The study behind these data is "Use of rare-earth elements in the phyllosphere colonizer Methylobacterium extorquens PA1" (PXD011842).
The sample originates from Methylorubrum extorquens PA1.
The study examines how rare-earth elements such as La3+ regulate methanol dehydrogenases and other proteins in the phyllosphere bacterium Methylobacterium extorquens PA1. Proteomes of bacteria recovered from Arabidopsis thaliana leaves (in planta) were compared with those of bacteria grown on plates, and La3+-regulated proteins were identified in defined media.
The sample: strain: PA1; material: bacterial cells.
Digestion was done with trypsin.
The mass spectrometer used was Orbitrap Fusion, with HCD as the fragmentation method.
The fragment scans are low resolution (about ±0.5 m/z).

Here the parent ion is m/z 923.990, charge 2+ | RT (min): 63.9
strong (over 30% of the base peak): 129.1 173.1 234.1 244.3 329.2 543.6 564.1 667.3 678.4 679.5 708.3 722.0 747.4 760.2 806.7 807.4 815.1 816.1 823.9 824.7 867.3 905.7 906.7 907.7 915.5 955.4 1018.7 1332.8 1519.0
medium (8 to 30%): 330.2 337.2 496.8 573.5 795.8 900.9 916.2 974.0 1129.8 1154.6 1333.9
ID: SIQWGEQIVKPAFESK
ID confidence: firm
Other candidates: -
Mods: none
Formula: C85H131N21O25
Calculated mass: 1845.9625 Da
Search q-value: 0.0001
Observed mass: 1845.965 Da
Order taken from the database: S1-Q3, G5-Q7, P11-E14, S15-K16
Assigned peaks: 129.1 is y1-H2O; 173.1 is a2; 234.1 is y2; 329.2 is b3; 667.3 is y12²⁺; 678.4 is y6; 679.5 is y6 13C; 760.2 is y13²⁺; 806.7 is y7; 905.7 is y8; 915.5 is parent-H2O²⁺; 1018.7 is y9; 1129.8 is y10-NH3; 1332.8 is y12; 1333.9 is y12 13C; 1519.0 is y13